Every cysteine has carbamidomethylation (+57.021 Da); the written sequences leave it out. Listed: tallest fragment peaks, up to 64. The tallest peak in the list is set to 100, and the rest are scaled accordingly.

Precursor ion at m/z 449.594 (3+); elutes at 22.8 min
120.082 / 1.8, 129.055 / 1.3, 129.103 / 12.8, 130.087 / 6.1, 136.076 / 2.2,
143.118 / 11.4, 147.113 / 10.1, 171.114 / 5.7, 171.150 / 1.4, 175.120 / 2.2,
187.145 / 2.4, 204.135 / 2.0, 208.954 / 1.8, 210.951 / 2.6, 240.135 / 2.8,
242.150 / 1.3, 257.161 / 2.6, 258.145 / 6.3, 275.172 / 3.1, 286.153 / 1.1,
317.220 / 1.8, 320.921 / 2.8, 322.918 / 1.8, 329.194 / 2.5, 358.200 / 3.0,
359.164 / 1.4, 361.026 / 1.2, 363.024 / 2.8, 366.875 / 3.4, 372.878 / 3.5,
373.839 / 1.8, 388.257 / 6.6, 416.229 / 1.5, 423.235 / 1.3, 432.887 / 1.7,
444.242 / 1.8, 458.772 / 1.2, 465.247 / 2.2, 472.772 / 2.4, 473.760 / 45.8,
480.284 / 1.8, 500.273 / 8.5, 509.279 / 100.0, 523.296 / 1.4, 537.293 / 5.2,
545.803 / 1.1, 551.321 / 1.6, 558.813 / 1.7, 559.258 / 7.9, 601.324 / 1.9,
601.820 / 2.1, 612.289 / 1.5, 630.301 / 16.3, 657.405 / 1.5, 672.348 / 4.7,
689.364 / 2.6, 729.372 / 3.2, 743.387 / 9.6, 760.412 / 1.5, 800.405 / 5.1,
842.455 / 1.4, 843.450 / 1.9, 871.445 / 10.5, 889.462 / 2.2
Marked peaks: 147.11 [y1]; 275.17 [y2]; 129.10 [y1-H2O]; 130.09 [y1-NH3]; 257.16 [y2-H2O]; 258.15 [y2-NH3]; 601.32 [y13-NH3^2]
Suggested sequence: KSGGAGKVTKSAQK - 60%
Measured neutral mass: 1345.760 Da

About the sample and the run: The material is from Homo sapiens. Digestion protease: trypsin. Ions fragmented via HCD.